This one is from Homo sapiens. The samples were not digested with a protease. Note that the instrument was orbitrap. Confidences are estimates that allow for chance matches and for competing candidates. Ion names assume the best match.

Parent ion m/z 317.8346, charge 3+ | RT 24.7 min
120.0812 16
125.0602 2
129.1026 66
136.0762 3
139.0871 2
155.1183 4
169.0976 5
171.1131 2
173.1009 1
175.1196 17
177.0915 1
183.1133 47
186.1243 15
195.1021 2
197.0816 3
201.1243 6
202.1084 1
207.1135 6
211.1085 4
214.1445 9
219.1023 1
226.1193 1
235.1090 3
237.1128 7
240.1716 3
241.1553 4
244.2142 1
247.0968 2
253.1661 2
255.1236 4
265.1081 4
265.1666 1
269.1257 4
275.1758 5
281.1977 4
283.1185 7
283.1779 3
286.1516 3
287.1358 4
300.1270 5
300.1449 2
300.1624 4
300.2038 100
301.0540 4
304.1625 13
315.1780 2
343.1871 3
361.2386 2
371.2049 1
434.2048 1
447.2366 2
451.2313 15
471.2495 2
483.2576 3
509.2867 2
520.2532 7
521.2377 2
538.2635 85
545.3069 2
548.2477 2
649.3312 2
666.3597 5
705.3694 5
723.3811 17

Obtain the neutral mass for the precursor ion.
It comes to 950.482 Da, via (m/z − 1.00728) × 3.

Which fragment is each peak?
175.1196 [y1 +R] | 304.1625 [y2 +E] | 451.2313 [y3 +F] | 226.1193 [y3^2] | 538.2635 [y4 +S] | 666.3597 [y5 +K] | 723.3811 [y6 +G] | 286.1516 [y2-H2O] | 287.1358 [y2-NH3] | 434.2048 [y3-NH3] | 520.2532 [y4-H2O] | 521.2377 [y4-NH3] | 649.3312 [y5-NH3] | 705.3694 [y6-H2O] | 211.1085 [b2-H2O] | 483.2576 [b5-H2O] | 201.1243 [a2] | 120.0812 [F immonium]

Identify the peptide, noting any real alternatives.
EVGKSFER 99%

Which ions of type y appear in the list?
y1, y2, y3, y4, y5 and y6.

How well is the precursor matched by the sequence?
The m/z should be 317.8347 in theory, so the error is -0.2 ppm.

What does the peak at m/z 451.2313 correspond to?
Peak at m/z 451.2313, assigned y3: the last 3 residues (FER), charge 1+.

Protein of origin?
Nonsense-mediated mRNA decay factor SMG5 (SMG5, Q9UPR3), residues 925 to 932.